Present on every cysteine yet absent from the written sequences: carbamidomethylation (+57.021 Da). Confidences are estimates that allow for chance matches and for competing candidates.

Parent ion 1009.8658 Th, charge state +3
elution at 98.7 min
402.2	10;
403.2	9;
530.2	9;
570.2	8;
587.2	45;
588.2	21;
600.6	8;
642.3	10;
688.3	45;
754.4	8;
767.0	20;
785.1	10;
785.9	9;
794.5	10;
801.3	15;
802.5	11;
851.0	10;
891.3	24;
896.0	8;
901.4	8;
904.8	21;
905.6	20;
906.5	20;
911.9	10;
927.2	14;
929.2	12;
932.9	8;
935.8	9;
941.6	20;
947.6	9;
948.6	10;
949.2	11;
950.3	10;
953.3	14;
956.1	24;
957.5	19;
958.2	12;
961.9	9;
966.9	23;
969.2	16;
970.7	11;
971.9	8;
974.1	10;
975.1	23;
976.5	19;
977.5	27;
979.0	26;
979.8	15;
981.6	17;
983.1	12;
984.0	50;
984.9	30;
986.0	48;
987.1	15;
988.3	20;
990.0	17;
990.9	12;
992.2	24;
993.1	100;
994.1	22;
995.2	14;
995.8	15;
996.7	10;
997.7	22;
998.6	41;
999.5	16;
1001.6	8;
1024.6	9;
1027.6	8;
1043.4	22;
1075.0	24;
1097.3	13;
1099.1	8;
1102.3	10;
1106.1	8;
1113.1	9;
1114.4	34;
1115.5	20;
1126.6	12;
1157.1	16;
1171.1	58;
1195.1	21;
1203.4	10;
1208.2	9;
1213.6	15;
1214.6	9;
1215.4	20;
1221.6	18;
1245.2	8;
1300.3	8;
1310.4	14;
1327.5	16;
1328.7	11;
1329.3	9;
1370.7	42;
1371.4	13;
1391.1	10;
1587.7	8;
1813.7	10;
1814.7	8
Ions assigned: y3 +LNR = 402.2, y4 +Q = 530.2, y5 +G = 587.2, y6 +T = 688.3, y7 +L = 801.3, y9 +NQ = 1043.4, y10 +A = 1114.4, y11 +T = 1215.4, y16++ = 851.0, y18++ +TI = 958.2, b11 = 1327.5, b17++ = 957.5, b18++ +A = 993.1, b25++ = 1370.7, b11-NH3 = 1310.4, b18-H2O++ = 984.0, y5 isotope = 588.2
Potential peptides:
* VLDLENNWETISTAIITANQLTGQLNR - 99%
PTMs: none
Formula: C131H215N37O45
Theoretical neutral mass: 3026.5673 Da
Error: +2.7 ppm
Share of listed intensity explained: 28%
Bonds covered: 11 of 26
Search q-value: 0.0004
Precursor neutral mass: 3026.576 Da
Residues the ladder does not order: V1-E9, T10-I11, S12-I16, N19-Q20, N26-R27

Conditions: Protease: trypsin. MS/MS fragmentation: CID. MS2 resolution: low (0.5 m/z tolerance).